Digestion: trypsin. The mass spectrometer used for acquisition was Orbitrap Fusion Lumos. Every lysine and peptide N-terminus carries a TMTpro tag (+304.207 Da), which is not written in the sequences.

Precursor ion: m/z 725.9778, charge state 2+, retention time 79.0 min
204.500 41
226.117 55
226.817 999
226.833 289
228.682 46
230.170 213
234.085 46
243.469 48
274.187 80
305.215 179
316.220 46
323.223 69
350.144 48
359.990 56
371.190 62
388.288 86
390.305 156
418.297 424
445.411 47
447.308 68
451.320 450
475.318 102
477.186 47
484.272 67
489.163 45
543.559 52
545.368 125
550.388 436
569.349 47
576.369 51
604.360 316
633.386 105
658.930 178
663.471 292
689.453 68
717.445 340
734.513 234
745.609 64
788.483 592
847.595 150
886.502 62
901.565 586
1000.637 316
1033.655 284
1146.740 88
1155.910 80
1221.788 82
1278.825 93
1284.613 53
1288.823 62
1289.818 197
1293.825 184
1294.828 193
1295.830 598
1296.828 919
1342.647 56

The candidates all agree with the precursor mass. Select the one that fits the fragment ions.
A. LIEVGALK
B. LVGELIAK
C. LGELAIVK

C fits best.

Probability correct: 99%
Peak annotations: 451.320 -> y1 | 550.388 -> y2 | 663.471 -> y3 | 734.513 -> y4 | 847.595 -> y5 | 1033.655 -> y7 | 418.297 -> b1 | 475.318 -> b2 | 604.360 -> b3 | 717.445 -> b4 | 788.483 -> b5 | 901.565 -> b6 | 1000.637 -> b7 | 390.305 -> a1 | 576.369 -> a3 | 689.453 -> a4 | 371.190 -> internal GELA | 305.215 -> whole tag